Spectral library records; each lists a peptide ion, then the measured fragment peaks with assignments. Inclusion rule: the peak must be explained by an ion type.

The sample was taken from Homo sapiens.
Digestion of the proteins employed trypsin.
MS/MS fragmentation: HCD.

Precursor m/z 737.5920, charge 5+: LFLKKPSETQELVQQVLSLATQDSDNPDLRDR
101.071/25 (Q immonium)
120.081/11 (F immonium)
173.128/9 (internal-LS-CO)
175.119/14 (y1+)
200.140/5 (internal-VQ-CO)
201.124/11 (internal-LS)
228.134/9 (internal-VQ)
233.165/16 (a2+)
242.187/4 (internal-LK)
257.124/13 (internal-QQ)
261.160/22 (b2+)
280.169/4 (y4++)
356.192/5 (internal-VQQ)
374.246/6 (b3+)
443.231/14 (y7++)
505.292/5 (b13+++)
544.260/18 (y9++)
547.979/9 (b14+++)
559.331/12 (y4+)
590.667/10 (b15+++)
591.000/16 (b15+++ iso1)
601.774/13 (y10++)
623.686/8 (b16+++)
651.359/19 (b11++)
657.291/6 (y11-NH3++)
665.803/16 (y11++)
690.392/6 (b18+++)
699.385/4 (b12-NH3++)
707.901/38 (b12++)
716.327/56 (y12++)
742.836/6 (y13-H2O++)
751.845/67 (y13++)
754.384/4 (y6-NH3+)
757.435/44 (b13++)
808.386/28 (y14++)
821.464/30 (b14++)
842.897/15 (y15-H2O++)
851.903/100 (y15++)
876.984/5 (b15-NH3++)
877.486/6 (b15-NH3++ iso1)
885.492/58 (b15++)
899.443/12 (y16-H2O++)
908.446/86 (y16++)
935.027/22 (b16++)
948.979/4 (y17-H2O++)
957.980/18 (y17++)
1022.012/8 (y18++)
1026.086/8 (b18-H2O++)
Match probability: 99%